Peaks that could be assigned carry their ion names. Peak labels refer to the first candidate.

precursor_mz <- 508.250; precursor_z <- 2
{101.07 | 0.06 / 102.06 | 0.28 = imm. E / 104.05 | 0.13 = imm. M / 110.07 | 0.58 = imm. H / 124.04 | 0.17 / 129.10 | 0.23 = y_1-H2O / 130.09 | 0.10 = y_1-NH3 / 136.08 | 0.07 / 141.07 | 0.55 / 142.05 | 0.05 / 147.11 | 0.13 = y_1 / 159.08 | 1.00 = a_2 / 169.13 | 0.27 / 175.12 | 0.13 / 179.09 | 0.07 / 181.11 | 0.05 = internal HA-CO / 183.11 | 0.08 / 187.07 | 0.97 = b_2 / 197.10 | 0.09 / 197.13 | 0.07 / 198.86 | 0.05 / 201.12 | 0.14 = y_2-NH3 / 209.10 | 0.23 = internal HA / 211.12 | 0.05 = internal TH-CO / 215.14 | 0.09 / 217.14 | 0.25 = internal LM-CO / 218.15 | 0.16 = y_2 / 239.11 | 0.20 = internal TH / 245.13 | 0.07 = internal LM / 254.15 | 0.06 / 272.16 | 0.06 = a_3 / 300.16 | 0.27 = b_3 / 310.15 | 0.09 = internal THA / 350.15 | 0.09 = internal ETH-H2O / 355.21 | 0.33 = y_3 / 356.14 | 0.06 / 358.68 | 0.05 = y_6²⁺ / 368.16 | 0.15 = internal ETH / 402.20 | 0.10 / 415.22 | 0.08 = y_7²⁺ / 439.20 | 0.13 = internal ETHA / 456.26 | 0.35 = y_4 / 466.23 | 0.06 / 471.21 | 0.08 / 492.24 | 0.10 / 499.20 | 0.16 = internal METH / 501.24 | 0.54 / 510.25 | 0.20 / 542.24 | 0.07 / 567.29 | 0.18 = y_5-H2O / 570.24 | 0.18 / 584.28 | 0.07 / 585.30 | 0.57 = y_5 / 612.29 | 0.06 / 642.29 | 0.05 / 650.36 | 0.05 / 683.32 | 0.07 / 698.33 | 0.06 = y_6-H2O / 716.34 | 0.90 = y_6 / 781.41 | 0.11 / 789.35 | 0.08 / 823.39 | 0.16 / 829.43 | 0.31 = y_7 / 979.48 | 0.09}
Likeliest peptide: GELMETHAK [near certain, 99%]
Mods: none
Molecular formula: C42H70N12O15S
Theoretical neutral mass: 1014.4804 Da
Bond coverage: 7 of 8
Order not fixed by the main ion series: G1-E2

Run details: In terms of species, the sample is from Candida albicans. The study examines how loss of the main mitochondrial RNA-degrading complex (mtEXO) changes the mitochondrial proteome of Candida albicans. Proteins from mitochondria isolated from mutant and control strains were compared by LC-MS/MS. Experimental condition: material: isolated mitochondria; extract: FASP trypsin digest. Enzymatic digestion was performed using trypsin. How were the spectra acquired? On LTQ Orbitrap Elite, using HCD.